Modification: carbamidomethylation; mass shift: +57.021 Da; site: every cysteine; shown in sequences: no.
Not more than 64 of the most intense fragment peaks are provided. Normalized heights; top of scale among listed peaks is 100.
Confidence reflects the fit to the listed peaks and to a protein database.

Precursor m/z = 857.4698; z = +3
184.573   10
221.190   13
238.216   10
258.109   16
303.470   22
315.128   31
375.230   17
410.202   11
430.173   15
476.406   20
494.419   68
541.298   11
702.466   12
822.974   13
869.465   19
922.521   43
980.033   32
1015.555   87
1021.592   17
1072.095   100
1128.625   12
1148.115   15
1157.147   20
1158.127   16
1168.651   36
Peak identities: 822.97 y15^2+; 922.52 y17^2+; 980.03 y18^2+; 1015.56 y19^2+; 1072.10 y20^2+; 1128.63 y21^2+; 1157.15 y22^2+; 258.11 b3; 315.13 b4; 541.30 b6; 410.20 b5-H2O
Interpretation: DAAGLLADAQLVIYGIAASPELSRR
ID confidence: high
Mods: none
Precursor error: +0.5 ppm
Intensity explained: 56%
From protein: Inner spore coat protein (BATR1942_13715, A0ABM5M0W4)
Location: 42-66
Neutral mass: 2569.388 Da
Residues the ladder does not order: D1-A3, A9-Q10, L11-R25

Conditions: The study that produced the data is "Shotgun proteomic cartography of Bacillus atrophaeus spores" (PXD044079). Sample organism: Bacillus atrophaeus ATCC 9372. The protease here was trypsin. Acquired on Q Exactive HF.